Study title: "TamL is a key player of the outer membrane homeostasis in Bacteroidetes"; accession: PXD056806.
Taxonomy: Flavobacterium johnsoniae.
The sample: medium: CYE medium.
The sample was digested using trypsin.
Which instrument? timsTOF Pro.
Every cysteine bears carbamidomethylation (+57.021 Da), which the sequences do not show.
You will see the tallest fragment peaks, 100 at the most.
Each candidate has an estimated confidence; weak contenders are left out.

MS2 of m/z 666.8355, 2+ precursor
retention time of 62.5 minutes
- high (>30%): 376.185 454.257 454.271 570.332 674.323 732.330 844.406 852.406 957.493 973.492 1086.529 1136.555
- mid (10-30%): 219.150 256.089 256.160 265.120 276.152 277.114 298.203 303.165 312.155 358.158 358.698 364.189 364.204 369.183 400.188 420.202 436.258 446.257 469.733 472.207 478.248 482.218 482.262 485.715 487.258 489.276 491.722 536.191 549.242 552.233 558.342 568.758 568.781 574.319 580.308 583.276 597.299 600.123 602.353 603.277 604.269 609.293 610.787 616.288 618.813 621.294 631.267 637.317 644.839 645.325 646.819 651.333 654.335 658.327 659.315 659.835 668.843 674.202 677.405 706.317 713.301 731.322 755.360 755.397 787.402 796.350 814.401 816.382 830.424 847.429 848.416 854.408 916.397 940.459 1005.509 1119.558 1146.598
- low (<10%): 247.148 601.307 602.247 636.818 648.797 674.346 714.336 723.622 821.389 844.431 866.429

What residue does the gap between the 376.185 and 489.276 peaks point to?
Between the peaks lies a gap of 113.091, matching leucine or isoleucine (L/I), for which the residue mass is 113.084.

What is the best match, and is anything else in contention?
VFELLDENPEK [0.99]

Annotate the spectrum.
y9+: 1086.529
y7+: 844.406
y8+: 957.493
b3+: 376.185
a2+: 219.150
y6+: 731.322
y6-H2O+: 713.301
b4+: 489.276
b5+: 602.353
y2+: 276.152
y5+: 616.288
y4+: 487.258
y8-NH3+: 940.459
int LDEN: 472.207
precursor-NH3++: 658.327
b2+: 247.148

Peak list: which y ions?
y2, y4, y5, y6, y7, y8 and y9.

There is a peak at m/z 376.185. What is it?
The identity of the m/z 376.185 peak is b3+: the first 3 residues (VFE), charge 1+.

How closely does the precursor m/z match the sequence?
The computed m/z is 666.8377; the error is therefore -3.3 ppm.